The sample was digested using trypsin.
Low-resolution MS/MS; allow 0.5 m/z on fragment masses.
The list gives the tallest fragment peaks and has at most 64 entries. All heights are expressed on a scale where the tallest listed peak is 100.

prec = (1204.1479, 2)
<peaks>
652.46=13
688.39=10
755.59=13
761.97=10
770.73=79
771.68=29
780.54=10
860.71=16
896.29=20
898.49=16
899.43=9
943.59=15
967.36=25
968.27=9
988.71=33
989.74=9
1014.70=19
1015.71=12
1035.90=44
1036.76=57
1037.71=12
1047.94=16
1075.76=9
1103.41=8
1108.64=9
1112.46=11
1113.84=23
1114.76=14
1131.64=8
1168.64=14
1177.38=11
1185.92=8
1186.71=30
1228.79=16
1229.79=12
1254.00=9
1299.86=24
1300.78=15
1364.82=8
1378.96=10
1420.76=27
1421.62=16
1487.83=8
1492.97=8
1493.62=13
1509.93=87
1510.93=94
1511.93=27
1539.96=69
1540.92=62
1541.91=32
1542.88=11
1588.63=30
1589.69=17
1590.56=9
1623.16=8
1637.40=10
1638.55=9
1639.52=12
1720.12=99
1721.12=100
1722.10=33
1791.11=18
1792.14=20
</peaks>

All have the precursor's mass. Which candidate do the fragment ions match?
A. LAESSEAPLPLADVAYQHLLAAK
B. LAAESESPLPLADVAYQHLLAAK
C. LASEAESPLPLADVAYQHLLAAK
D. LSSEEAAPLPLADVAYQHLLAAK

A fits best. The number of matched b and y ions is 19 for A, 17 for B, 17 for C and 17 for D.

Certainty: 99%
Ions assigned: y6 = 652.46, y7 = 780.54, y8 = 943.59, y9 = 1014.70, y10 = 1113.84, y11 = 1228.79, y12 = 1299.86, y14 = 1509.93, y14++ = 755.59, y15 = 1623.16, y16 = 1720.12, y16++ = 860.71, y17 = 1791.11, y17++ = 896.29, y20++ = 1047.94, y21++ = 1112.46, b7 = 688.39, b9 = 898.49, b11 = 1108.64, y14-NH3 = 1492.97, b9 iso1 = 899.43, y9 iso1 = 1015.71, y10 iso1 = 1114.76, y11 iso1 = 1229.79, y12 iso1 = 1300.78, y14 iso1 = 1510.93, y16 iso1 = 1721.12, y17 iso1 = 1792.14